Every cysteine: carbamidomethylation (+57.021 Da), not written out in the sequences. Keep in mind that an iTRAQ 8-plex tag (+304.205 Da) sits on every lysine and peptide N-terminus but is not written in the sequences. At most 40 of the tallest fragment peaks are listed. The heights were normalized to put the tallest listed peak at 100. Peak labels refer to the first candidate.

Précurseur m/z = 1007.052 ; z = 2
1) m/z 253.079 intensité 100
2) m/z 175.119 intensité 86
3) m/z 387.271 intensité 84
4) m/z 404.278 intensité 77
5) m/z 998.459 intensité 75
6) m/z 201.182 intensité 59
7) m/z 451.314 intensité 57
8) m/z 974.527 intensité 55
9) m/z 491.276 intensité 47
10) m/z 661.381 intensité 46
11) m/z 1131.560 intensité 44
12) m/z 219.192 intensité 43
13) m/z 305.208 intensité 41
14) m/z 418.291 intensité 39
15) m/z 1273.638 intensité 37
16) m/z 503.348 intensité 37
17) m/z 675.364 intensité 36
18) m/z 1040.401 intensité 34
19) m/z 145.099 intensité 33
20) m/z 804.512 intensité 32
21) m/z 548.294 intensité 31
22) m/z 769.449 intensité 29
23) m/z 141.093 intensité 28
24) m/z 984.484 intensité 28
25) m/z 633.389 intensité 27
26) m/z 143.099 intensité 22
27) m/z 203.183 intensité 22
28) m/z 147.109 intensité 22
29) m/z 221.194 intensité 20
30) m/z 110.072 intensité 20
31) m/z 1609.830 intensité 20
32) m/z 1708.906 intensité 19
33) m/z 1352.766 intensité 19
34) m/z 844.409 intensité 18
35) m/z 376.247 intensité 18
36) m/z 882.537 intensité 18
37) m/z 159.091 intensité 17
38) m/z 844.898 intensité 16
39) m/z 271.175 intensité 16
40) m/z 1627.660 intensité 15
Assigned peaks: y1 175.119, y5 675.364, y9 1131.560, y13 1609.830, b1 404.278, b2 503.348, b4 769.449, b5 882.537, Imm-H 110.072
Suggested sequence: VVHELPFPDQLMQR
P(correct): 0.80
Measured neutral mass: 2012.089 Da

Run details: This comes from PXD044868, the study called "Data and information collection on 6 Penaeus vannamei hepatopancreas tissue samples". The sample was sourced from Penaeus vannamei. Recorded for this sample: material: hepatopancreas; treatment: white spot syndrome virus infection; time: 12 h post infection. Protein digestion was performed with trypsin. The spectra were recorded on Q Exactive HF.